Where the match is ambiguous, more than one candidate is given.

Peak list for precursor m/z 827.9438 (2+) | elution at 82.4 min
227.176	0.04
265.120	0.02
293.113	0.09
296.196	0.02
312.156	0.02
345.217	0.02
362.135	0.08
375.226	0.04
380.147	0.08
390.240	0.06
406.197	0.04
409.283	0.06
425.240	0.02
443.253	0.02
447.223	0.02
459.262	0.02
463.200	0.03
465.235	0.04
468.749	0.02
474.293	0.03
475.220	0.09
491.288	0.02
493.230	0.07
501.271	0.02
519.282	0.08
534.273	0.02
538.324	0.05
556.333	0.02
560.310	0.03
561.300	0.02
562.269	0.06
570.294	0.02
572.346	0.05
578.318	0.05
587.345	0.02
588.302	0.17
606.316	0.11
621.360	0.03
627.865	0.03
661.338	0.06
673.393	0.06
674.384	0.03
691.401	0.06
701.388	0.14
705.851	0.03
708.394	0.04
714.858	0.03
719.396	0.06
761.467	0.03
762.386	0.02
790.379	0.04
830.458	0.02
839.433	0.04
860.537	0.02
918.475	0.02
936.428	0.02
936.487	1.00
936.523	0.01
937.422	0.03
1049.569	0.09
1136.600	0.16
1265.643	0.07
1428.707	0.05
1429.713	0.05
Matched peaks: [(375.226, "y3"), (474.293, "y4"), (621.360, "y5"), (708.394, "y6"), (839.433, "y7"), (936.487, "y8"), (468.749, "y8^2"), (1049.569, "y9"), (1136.600, "y10"), (1265.643, "y11"), (1428.707, "y12"), (714.858, "y12^2"), (227.176, "b2"), (390.240, "b3"), (519.282, "b4"), (606.316, "b5"), (719.396, "b6"), (918.475, "y8-H2O"), (705.851, "y12-H2O^2"), (762.386, "y13-H2O^2"), (501.271, "b4-H2O"), (588.302, "b5-H2O"), (701.388, "b6-H2O"), (491.288, "a4"), (578.318, "a5"), (691.401, "a6"), (265.120, "internal-YE-CO"), (293.113, "internal-YE"), (362.135, "internal-YES-H2O"), (380.147, "internal-YES"), (406.197, "internal-LYE"), (463.200, "internal-PMSF"), (493.230, "internal-LYES"), (562.269, "internal-PMSFV"), (661.338, "internal-PMSFVV"), (1429.713, "y12 13C")]
Best hit: LLYESIPMSFVVEK (confidence 0.99)
Chemical formula: C78H123N15O22S; Theoretical neutral mass: 1653.8688 Da; Share of listed intensity explained: 78%; Cleavages seen: 10 of 13; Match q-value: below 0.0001

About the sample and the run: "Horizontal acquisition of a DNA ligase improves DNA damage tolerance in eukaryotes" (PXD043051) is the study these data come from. The biological material was derived from Adineta vaga. The enzyme used for digestion was trypsin. Measured on timsTOF Pro.